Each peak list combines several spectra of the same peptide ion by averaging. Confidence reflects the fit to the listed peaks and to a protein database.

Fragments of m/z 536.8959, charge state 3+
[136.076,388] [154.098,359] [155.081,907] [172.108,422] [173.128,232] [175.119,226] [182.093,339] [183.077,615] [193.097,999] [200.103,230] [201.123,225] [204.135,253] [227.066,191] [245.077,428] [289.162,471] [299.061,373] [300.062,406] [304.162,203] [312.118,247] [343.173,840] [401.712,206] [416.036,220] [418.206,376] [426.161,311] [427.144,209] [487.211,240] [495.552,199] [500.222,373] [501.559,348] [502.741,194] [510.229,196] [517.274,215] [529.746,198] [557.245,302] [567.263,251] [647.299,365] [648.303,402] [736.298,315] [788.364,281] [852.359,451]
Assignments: 175.12 = y1, 289.16 = y3, 418.21 = y4, 517.27 = y5, 401.71 = y7++, 502.74 = y9++, 567.26 = y10++, 200.10 = b2, 182.09 = b2-H2O, 183.08 = b2-NH3, 172.11 = a2
Best hit: QAE(diox)DESDREVEGGR [99%]
Elemental formula: C60H97N21O31; Calculated mass: 1607.6659 Da; From protein: Translation initiation factor IF-2 (infB, P0A705); Order not fixed by the main ion series: Q1-A2, E3-D4, S6-D7, R8-E9

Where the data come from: organism=Escherichia coli. Spectra were acquired by HCD fragmentation.